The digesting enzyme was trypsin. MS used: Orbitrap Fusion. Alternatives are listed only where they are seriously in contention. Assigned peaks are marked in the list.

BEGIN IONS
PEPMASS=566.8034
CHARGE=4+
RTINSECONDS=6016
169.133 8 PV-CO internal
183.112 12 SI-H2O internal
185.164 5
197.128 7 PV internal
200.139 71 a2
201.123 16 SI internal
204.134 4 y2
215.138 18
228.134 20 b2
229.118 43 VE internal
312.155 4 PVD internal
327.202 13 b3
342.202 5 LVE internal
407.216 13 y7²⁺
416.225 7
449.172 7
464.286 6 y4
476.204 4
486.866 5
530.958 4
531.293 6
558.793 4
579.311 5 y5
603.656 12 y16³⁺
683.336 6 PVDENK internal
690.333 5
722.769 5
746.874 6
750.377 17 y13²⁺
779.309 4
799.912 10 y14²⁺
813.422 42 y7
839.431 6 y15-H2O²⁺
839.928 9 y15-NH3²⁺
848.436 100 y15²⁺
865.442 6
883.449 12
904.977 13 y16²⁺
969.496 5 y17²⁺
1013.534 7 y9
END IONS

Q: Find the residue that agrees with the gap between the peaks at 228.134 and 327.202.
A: The match is valine (V): gap 99.068, residue mass 99.068.

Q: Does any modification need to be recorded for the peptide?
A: Negative.

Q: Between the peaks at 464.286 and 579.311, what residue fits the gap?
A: Delta = 115.025; match: aspartate (D) (residue mass 115.027).

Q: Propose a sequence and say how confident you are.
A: NLVEIPVDENKSIPHDFIGK, firm, 99%